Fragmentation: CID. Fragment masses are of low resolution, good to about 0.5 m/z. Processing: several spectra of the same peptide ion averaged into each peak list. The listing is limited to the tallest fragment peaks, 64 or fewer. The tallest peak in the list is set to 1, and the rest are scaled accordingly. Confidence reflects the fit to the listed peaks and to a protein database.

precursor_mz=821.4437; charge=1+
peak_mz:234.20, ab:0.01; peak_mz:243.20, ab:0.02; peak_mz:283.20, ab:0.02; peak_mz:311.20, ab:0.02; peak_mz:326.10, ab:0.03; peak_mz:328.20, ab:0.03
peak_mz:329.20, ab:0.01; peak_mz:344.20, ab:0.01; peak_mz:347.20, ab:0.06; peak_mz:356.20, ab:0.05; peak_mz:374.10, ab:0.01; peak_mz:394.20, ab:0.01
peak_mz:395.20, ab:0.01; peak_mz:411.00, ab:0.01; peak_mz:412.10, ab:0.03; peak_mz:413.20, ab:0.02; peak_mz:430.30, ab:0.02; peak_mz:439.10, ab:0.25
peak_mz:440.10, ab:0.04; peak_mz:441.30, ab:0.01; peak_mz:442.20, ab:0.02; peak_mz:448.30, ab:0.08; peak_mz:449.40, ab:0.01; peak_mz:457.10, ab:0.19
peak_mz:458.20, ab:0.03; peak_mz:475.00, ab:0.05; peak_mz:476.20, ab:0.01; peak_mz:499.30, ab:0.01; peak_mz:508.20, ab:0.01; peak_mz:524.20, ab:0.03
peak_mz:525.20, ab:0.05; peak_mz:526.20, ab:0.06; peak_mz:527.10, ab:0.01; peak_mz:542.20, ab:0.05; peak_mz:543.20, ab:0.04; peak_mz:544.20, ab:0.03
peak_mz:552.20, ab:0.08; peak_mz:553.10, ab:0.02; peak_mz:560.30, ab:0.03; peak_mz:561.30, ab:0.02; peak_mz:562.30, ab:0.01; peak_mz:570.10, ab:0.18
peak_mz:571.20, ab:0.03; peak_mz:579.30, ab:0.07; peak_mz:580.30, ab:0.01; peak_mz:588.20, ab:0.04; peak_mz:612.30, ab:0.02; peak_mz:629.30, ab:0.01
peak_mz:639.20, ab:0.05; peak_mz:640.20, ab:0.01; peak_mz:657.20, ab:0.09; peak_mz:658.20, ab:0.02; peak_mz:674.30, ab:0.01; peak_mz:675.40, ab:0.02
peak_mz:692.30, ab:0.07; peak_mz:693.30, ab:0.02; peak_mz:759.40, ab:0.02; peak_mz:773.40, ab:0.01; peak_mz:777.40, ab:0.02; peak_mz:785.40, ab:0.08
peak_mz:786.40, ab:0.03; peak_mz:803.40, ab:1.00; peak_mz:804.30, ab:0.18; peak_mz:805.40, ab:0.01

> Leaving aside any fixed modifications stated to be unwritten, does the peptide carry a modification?
Negative.

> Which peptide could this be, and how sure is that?
ELMTISK, very strong

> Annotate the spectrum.
803.40 = parent-H2O, 457.10 = b4-H2O, 570.10 = b5-H2O, 657.20 = b6-H2O, 571.20 = b5-H2O M+1, 458.20 = b4-H2O M+1, 658.20 = b6-H2O M+1